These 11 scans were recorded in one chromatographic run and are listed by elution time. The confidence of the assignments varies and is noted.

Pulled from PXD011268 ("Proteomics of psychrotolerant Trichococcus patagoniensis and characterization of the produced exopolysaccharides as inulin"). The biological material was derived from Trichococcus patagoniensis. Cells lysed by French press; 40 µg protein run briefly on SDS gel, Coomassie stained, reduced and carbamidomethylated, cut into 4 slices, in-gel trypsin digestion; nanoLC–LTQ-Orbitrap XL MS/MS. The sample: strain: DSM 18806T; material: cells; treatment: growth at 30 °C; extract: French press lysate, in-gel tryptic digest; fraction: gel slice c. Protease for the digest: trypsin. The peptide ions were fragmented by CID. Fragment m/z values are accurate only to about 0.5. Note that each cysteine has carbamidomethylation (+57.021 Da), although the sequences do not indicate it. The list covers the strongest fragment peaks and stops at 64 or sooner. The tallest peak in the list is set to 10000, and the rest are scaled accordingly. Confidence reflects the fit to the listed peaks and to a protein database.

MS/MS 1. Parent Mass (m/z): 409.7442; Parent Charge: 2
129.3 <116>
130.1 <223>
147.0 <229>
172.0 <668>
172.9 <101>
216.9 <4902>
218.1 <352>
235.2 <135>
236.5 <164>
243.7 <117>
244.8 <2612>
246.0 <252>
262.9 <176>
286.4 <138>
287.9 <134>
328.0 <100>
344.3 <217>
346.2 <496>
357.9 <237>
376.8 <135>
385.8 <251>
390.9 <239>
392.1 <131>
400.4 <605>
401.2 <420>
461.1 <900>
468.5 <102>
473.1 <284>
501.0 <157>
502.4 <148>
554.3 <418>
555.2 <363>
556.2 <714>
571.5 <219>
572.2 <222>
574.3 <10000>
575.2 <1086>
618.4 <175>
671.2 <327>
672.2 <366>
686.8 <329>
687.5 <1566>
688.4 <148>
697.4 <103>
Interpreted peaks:
147.0 y1+
216.9 a2+
244.8 b2+
344.3 y6++
346.2 y3+
357.9 b3+
461.1 y4+
473.1 b4+
556.2 y5-H2O+
574.3 y5+
575.2 y5+ isotope
672.2 b6+
687.5 y6+
688.4 y6+ isotope
Assignment: MIIDKAK
Reliability: 90%
Theoretical neutral mass: 817.4732 Da | Matched intensity: 77% | Taxon: Trichococcus patagoniensis

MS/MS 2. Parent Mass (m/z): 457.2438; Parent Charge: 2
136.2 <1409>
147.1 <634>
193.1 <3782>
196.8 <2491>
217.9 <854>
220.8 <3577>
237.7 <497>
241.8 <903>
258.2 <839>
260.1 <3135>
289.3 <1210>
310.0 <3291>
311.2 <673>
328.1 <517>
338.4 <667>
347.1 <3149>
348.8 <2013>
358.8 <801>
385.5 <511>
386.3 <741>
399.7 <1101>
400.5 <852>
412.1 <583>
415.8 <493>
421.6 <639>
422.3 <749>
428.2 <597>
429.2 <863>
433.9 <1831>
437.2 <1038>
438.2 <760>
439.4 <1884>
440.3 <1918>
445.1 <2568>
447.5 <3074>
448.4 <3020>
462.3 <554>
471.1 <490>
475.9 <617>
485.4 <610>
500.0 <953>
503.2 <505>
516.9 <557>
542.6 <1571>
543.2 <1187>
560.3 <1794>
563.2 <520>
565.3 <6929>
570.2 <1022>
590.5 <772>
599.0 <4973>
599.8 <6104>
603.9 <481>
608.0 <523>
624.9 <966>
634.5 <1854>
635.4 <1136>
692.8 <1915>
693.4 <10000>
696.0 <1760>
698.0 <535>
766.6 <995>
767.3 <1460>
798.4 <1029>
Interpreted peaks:
136.2 imm(Y)
147.1 y1+
193.1 a2+
220.8 b2+
289.3 y3+
347.1 y6++
445.1 b4-NH3+
462.3 b4+
565.3 y5+
693.4 y6+
767.3 b7+
Assignment: GYQLYAAK
Reliability: 90%
Theoretical neutral mass: 912.4705 Da | Matched intensity: 33% | Taxon: Trichococcus patagoniensis

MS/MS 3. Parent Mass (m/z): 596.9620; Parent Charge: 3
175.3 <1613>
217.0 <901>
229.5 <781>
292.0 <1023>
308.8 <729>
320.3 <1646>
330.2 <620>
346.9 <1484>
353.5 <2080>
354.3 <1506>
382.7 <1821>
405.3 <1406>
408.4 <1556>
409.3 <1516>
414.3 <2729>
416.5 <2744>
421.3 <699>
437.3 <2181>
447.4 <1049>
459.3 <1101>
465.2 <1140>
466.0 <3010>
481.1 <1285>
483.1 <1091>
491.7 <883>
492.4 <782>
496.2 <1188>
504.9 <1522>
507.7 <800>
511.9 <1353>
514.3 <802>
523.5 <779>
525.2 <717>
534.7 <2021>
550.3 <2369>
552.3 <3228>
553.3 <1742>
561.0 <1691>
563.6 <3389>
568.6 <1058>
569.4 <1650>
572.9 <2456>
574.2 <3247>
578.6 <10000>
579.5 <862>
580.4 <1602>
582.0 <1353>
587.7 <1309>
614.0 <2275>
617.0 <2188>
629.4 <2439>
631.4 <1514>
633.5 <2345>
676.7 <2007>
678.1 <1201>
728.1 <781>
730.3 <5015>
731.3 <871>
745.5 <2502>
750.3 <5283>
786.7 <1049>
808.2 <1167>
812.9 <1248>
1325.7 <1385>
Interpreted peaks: no ion series assigned
Assignment: no peptide assigned

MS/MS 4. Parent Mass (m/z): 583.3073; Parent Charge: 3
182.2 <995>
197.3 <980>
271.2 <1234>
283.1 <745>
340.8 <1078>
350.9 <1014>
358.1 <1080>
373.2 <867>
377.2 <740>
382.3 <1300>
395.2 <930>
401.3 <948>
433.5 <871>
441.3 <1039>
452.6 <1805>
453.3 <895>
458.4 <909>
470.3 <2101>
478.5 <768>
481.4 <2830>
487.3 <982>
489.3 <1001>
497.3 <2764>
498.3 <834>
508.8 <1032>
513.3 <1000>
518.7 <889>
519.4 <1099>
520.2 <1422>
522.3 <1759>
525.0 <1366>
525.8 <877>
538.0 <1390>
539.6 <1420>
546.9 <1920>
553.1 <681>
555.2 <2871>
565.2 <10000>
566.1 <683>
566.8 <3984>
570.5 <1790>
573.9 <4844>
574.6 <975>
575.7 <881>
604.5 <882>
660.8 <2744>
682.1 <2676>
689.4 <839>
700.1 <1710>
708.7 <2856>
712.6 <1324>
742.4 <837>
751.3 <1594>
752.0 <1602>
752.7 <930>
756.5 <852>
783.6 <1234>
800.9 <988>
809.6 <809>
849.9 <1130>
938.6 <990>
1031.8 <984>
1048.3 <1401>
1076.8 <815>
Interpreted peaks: no ion series assigned
Assignment: unknown

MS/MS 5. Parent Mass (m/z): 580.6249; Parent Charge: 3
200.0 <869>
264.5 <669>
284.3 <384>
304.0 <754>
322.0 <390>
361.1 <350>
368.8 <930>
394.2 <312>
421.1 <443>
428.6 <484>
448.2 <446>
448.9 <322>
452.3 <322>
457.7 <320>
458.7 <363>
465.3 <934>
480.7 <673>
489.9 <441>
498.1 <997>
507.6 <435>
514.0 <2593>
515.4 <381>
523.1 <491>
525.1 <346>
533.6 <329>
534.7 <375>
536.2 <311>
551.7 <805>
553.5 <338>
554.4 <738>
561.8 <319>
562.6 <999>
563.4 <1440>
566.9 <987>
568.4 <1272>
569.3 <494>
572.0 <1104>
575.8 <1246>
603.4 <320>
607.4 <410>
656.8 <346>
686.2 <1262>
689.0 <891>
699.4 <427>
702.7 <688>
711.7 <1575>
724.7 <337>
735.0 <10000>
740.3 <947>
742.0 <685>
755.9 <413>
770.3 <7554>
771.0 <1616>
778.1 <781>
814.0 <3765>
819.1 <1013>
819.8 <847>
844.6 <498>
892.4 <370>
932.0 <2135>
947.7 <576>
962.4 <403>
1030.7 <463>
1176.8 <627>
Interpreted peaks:
514.0 y13+++
686.2 y11++
735.0 y12++
770.3 y13++
814.0 y14++
Assignment: ISAPSLSFM(ox)ADSWRR
Reliability: 90%
Theoretical neutral mass: 1738.8461 Da | Matched intensity: 39% | Taxon: Trichococcus patagoniensis

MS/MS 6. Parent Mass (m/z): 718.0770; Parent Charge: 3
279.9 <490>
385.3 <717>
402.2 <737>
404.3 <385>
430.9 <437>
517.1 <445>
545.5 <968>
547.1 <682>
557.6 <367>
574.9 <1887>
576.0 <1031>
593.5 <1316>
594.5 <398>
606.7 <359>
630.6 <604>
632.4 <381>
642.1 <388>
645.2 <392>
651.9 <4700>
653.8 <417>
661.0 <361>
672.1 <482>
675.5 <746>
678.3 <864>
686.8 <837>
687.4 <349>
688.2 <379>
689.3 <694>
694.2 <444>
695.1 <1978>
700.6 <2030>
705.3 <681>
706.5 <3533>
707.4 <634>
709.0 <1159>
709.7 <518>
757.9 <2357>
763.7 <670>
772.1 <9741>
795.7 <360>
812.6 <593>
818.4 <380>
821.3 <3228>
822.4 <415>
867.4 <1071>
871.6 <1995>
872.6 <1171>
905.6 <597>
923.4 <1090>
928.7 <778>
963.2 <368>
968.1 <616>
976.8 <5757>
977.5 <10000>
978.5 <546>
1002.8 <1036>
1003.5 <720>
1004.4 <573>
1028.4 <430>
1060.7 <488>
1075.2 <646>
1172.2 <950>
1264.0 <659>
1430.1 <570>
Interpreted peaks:
402.2 y4+
517.1 y5+
593.5 b6-NH3+
594.5 b6-NH3+ isotope
632.4 b13-H2O++
645.2 y6+
651.9 y19+++
678.3 y13-H2O++ or y13-NH3++
686.8 y13++
706.5 b7-NH3+ or y14-H2O++
772.1 y15++
818.4 b16++
821.3 y16++
867.4 b17-H2O++ or b17-NH3++
871.6 y8+
872.6 y8+ isotope
928.7 y18++
977.5 y19++
Assignment: QAPLTVLGNSSNVIIKDGGIR
Reliability: 98%
Theoretical neutral mass: 2151.2012 Da | Matched intensity: 52% | Taxon: Trichococcus patagoniensis

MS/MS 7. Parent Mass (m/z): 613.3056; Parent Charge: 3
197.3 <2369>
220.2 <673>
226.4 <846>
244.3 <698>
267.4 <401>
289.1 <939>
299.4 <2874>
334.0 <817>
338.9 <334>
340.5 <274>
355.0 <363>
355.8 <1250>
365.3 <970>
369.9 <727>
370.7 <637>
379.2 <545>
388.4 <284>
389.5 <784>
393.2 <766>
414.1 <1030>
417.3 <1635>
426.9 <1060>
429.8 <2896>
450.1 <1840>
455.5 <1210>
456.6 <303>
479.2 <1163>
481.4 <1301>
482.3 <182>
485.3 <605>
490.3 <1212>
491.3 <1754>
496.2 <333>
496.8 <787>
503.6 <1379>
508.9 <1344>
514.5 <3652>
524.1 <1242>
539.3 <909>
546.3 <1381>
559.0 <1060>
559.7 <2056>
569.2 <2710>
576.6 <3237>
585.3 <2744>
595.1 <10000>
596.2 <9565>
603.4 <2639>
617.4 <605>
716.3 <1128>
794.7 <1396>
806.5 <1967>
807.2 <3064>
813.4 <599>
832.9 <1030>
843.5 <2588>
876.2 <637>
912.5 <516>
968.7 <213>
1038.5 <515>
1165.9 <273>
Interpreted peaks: no ion series assigned
Assignment: unknown

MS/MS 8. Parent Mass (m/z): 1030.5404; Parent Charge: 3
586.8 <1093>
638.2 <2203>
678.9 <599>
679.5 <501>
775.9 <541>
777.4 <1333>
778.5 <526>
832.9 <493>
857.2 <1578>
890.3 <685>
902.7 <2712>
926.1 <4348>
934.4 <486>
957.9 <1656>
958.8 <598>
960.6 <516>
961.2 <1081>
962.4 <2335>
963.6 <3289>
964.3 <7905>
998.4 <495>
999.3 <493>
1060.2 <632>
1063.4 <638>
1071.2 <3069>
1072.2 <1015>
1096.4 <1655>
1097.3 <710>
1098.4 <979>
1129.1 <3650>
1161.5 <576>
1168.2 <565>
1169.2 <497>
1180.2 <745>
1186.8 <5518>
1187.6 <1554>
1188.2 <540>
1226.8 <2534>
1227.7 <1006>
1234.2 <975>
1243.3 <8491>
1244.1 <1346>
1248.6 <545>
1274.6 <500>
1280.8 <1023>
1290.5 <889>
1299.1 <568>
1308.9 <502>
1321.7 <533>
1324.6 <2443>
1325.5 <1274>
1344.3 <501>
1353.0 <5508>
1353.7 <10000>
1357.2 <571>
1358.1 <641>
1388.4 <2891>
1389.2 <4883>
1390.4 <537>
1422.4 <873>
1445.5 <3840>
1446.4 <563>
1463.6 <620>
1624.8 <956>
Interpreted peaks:
638.2 y6+
678.9 y12++
857.2 y15++
902.7 y24+++
926.1 y25+++
1096.4 b20-H2O++ or b20-NH3++
1129.1 y20++
1186.8 y21++
1226.8 b22++
1234.2 y22-H2O++
1243.3 y22++
1299.1 b23-H2O++
1324.6 y23++
1344.3 y24-H2O++
1353.0 y24++
1389.2 y25++
1445.5 y26++
Assignment: SILAGYLDDSTQILKDRFATQDYGVATK
Reliability: 90%
Theoretical neutral mass: 3088.5717 Da | Matched intensity: 46% | Taxon: Trichococcus patagoniensis

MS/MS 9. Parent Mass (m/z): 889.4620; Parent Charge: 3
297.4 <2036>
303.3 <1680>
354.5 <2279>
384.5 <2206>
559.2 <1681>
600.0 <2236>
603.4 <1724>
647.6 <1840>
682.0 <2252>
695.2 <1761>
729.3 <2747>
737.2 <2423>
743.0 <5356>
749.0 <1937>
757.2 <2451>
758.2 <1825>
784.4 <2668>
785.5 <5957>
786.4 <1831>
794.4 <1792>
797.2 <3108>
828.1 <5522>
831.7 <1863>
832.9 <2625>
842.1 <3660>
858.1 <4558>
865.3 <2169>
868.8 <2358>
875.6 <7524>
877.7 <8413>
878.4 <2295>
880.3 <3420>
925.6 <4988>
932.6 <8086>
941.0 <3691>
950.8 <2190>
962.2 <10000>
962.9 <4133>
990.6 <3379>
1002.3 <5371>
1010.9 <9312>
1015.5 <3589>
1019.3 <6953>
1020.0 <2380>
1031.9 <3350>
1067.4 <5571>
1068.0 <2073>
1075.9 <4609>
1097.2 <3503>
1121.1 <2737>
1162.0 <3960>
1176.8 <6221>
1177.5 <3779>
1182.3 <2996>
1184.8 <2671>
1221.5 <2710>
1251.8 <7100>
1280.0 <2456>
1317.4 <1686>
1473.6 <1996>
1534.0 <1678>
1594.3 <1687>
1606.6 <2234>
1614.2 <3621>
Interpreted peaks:
303.3 y3+
784.4 y15++
785.5 y8+
786.4 y8+ isotope
828.1 y24+++
842.1 y16++
875.6 b17-H2O++
932.6 b18-H2O++
962.9 y19++
1019.3 y20++
1075.9 y21++
1251.8 b25-H2O++
1534.0 b15+
Assignment: AILSMLNGSPDIHALFSNPNDGVGVK
Reliability: 75%
Close rivals: something else, probability 25%

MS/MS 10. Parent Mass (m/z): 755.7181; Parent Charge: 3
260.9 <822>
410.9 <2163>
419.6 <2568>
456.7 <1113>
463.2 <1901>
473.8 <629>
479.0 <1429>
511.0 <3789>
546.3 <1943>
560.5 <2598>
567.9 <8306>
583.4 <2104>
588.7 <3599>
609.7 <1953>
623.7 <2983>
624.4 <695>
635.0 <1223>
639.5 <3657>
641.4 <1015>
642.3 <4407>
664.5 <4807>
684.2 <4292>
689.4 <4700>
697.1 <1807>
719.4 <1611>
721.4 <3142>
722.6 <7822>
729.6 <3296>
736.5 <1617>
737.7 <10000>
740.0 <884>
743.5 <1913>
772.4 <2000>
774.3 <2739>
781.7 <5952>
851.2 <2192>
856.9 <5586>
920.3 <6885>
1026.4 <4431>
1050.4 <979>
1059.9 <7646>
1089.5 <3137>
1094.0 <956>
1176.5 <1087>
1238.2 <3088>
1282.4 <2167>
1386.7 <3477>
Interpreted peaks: no ion series assigned
Assignment: unassigned

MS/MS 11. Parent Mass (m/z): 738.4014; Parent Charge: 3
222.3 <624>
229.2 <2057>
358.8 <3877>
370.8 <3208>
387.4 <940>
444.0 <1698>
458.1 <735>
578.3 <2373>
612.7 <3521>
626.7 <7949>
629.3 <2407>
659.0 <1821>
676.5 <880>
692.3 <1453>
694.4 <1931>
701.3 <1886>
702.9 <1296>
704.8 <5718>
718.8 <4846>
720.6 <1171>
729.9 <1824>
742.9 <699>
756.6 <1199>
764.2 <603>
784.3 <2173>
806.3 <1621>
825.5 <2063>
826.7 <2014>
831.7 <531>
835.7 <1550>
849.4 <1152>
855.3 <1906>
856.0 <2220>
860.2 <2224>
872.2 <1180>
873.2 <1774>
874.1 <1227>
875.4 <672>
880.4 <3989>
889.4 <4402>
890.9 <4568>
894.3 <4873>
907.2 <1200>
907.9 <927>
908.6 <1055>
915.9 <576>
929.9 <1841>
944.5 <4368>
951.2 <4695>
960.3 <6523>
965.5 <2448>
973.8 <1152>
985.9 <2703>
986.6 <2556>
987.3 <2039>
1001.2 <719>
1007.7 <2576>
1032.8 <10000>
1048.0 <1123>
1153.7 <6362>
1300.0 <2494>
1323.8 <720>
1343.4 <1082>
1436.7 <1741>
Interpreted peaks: no ion series assigned
Assignment: none found